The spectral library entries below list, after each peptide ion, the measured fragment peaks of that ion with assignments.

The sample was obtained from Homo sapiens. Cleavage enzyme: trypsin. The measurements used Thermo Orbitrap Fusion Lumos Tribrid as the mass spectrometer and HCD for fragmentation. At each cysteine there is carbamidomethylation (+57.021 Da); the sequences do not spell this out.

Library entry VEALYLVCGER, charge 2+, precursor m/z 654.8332
1. 101.071 ... 126
2. 110.071 ... 201
3. 120.081 ... 213
4. 128.892 ... 78
5. 129.065 ... 83
6. 129.102 ... 173
7. 130.087 ... 111
8. 133.043 ... 100 = Imm-C(cam)
9. 136.075 ... 345 = Imm-Y
10. 136.287 ... 91
11. 147.112 ... 131
12. 171.112 ... 118
13. 175.119 ... 520 = y1
14. 178.281 ... 999
15. 185.164 ... 120
16. 197.128 ... 231
17. 201.123 ... 517 = a2
18. 215.139 ... 600
19. 228.134 ... 160
20. 229.118 ... 788 = b2
21. 243.133 ... 305
22. 244.166 ... 363
23. 277.156 ... 110 = LY internal
24. 300.155 ... 613 = b3
25. 361.181 ... 115 = y3
26. 507.212 ... 140
27. 521.211 ... 255 = y4
28. 564.192 ... 125
29. 620.280 ... 415 = y5
30. 705.885 ... 534
31. 733.368 ... 492 = y6
32. 734.360 ... 127
33. 755.419 ... 350
34. 811.961 ... 299
35. 861.990 ... 191
36. 868.434 ... 167
37. 896.438 ... 563 = y7
38. 1009.518 ... 143 = y8
39. 1080.554 ... 218 = y9
40. 1292.901 ... 134
P(correct): 0.99